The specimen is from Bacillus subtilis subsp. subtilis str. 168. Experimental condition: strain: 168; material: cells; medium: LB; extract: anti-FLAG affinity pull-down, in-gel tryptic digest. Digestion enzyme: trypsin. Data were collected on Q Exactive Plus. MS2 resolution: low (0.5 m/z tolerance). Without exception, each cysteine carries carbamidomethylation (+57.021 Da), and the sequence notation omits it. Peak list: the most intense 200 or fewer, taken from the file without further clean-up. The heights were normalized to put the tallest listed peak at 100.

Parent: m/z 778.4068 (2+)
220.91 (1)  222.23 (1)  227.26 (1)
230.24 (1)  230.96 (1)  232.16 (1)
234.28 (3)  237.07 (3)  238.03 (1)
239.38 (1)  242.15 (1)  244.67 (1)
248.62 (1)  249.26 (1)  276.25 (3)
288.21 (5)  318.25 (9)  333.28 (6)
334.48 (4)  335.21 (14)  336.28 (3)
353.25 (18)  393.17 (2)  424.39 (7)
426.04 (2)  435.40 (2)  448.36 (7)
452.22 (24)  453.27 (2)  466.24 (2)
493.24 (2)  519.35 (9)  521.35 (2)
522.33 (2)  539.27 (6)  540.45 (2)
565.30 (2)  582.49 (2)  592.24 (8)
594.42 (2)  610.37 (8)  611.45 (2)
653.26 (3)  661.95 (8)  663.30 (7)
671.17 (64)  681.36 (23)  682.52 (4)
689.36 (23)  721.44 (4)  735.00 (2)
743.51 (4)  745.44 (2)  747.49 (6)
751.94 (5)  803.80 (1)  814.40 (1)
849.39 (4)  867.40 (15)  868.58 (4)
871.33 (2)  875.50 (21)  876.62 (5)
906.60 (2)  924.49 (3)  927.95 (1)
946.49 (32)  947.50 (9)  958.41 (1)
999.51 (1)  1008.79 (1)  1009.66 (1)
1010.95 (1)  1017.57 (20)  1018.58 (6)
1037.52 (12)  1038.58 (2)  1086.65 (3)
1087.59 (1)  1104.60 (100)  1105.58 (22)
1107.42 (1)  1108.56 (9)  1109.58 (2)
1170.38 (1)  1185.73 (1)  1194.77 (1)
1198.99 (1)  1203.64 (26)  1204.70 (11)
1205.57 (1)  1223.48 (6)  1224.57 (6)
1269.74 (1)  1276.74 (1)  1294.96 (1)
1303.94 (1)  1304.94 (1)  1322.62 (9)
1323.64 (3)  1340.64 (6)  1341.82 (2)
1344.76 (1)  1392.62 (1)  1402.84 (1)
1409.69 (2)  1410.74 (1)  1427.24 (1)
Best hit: SQHVSAAVSGIADVSK [confident]
Elemental formula: C65H110N20O24 | Theoretical neutral mass: 1554.8002 Da | Intensity explained: 82% | Cleavages seen: 13 of 15 | Taxon: Bacillus subtilis | Precursor neutral mass: 1554.799 Da
Ions assigned: 234.28 (y2), 333.28 (y3), 335.21 (b3-H2O), 353.25 (b3), 448.36 (y4), 452.22 (b4), 453.27 (b4 iso1), 519.35 (y5), 521.35 (b5-H2O), 539.27 (b5), 540.45 (b5 iso1), 592.24 (b6-H2O), 610.37 (b6), 611.45 (b6 iso1), 653.26 (a7), 663.30 (b7-H2O), 671.17 (y14++), 681.36 (b7), 682.52 (b7 iso1), 689.36 (y7), 735.00 (y15++), 849.39 (b9-H2O), 867.40 (b9), 868.58 (b9 iso1), 875.50 (y9), 876.62 (y9 iso1), 924.49 (b10), 946.49 (y10), 947.50 (y10 iso1), 1017.57 (y11), 1018.58 (y11 iso1), 1037.52 (b11), 1038.58 (b11 iso1), 1086.65 (y12-H2O), 1104.60 (y12), 1105.58 (y12 iso1), 1108.56 (b12), 1109.58 (b12 iso1), 1203.64 (y13), 1204.70 (y13 iso1), 1223.48 (b13), 1322.62 (b14), 1340.64 (y14), 1341.82 (y14 iso1)